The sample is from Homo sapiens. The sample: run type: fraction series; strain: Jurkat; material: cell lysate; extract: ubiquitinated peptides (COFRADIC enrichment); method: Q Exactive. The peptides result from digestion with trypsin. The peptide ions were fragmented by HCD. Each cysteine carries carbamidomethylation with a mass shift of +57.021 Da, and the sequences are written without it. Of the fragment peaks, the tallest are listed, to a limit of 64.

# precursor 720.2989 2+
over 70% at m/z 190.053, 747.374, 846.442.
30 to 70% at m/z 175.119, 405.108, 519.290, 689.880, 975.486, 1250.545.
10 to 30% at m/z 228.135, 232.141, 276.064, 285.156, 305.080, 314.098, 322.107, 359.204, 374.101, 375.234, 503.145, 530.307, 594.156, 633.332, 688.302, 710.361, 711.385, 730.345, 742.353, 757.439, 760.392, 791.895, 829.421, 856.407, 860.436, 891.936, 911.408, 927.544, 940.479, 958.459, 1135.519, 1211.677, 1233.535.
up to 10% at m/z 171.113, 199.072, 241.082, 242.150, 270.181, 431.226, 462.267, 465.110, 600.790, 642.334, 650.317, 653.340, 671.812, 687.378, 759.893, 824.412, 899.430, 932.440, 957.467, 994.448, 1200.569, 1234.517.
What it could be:
1) [Acetyl]-M[Oxidation]DCEVNNGSSLR - secure
Calculated mass: 1438.5817 Da
Precursor mass error: +1.1 ppm
Share of listed intensity explained: 54%
Protein: BH3-interacting domain death agonist (BID, P55957)
Taxon: Homo sapiens
Residues whose order the peaks leave open: S10-L11
Fragment assignments: 175.119 is y1 | 375.234 is y3 | 462.267 is y4 | 519.290 is y5 | 633.332 is y6 | 747.374 is y7 | 846.442 is y8 | 975.486 is y9 | 1135.519 is y10 | 1250.545 is y11 | 190.053 is b1 | 305.080 is b2 | 465.110 is b3 | 594.156 is b4 | 730.345 is y7-NH3 | 829.421 is y8-NH3 | 957.467 is y9-H2O | 958.459 is y9-NH3 | 241.082 is b2-CH4SO | 688.302 is parent-CH4SO(2+) | 276.064 is DC internal | 405.108 is DCE internal